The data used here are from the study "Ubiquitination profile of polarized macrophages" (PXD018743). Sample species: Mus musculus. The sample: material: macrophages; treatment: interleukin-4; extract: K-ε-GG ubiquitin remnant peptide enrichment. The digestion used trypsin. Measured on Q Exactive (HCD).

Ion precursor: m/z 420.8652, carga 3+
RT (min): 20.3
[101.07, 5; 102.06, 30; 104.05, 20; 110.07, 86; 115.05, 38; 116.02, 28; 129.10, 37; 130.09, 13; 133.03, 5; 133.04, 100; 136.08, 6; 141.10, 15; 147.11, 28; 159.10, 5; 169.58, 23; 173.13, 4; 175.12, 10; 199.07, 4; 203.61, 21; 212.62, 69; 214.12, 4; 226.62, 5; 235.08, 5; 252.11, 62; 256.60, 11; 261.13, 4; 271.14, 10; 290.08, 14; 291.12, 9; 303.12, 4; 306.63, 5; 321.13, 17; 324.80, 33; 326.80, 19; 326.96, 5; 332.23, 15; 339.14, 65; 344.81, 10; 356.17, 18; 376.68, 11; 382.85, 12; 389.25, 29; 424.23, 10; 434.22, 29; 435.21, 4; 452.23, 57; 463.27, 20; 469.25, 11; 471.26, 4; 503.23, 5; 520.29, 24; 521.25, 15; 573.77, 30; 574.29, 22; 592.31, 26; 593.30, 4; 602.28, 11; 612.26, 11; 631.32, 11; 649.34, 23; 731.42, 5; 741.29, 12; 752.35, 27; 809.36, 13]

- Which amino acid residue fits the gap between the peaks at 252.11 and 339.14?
  The difference is 87.03, which corresponds to serine (S), residue mass 87.03.

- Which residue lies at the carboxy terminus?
  Lysine [K].

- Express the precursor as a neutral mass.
  1259.574 Da = 3 × (m/z − 1.00728).

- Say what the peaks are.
  147.11 is y1 +K, 389.25 is y2 +K(+114.04), 520.29 is y3 +M, 649.34 is y4 +E, 809.36 is y5 +C(+57.02), 252.11 is b2 +HN, 339.14 is b3 +S, 452.23 is b4 +I, 226.62 is b4^2, 612.26 is b5 +C(+57.02), 306.63 is b5^2, 129.10 is y1-18, 130.09 is y1-17, 631.32 is y4-18, 235.08 is b2-17, 321.13 is b3-18, 434.22 is b4-18, 424.23 is a4, 503.23 is internal EMK(+114.04), 102.06 is imm. E, 104.05 is imm. M, 110.07 is imm. H, 133.04 is imm. C(cam)

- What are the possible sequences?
  HNSIC(+57.02)EMK(+114.04)K [confident]

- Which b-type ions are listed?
  b2, b3, b4 and b5.

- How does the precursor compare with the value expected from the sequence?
  The calculated m/z equals 420.8656; accordingly, the error equals -1.0 ppm.